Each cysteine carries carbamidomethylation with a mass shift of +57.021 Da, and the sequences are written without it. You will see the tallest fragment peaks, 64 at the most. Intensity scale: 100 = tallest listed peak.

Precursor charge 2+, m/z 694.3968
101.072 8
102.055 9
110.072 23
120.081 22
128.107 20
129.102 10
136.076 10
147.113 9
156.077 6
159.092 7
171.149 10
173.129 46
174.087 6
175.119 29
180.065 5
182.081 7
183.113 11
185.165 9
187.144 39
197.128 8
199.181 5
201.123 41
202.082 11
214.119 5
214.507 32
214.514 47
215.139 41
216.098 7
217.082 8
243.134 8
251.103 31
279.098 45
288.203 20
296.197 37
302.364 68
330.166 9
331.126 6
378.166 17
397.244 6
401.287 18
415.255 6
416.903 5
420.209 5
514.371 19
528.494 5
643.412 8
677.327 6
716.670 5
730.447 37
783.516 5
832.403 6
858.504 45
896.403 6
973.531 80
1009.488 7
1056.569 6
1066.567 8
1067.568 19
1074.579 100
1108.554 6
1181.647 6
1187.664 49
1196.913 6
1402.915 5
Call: VTLTDQSELIIR, 99%
Molecular formula: C60H106N16O21
Precursor error: +5.2 ppm
Bond coverage: 10 of 11
From protein: Class I SAM-dependent methyltransferase (JBJ86_11910, A0AAN5PI54)
Protein's organism: Legionella pneumophila
Observed mass: 1386.779 Da
Peak labels: y9 at 1074.579; y8 at 973.531; y10 at 1187.664; a2 at 173.129; y7 at 858.504; b2 at 201.123; internal-TL at 215.139; internal-TL-CO at 187.144; b3-H2O at 296.197; y6 at 730.447; y1 at 175.119; y2 at 288.203; y4 at 514.371; y3 at 401.287; b2-H2O at 183.113; internal-LTD at 330.166; imm. E at 102.055; internal-EL at 243.134; internal-TL-H2O at 197.128; imm. Q at 101.072; internal-TD at 217.082; y5 at 643.412; internal-QS at 216.098; b4-H2O at 397.244; b4 at 415.255; y9-H2O at 1056.569; internal-DQS at 331.126

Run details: The sample under study is from Legionella pneumophila. The study asks how transmembrane-domain effectors of Legionella pneumophila are secreted by the type IVb (Dot/Icm) secretion system. Bacterial crude membranes were separated on a sucrose density gradient into 12 fractions, and fractions were analysed by in-gel digestion and LC-MS/MS to profile effector localisation. Some inner membrane samples were urea-extracted before analysis. Enzymatic digestion was performed using trypsin. Note that the data were acquired on Q Exactive with HCD fragmentation.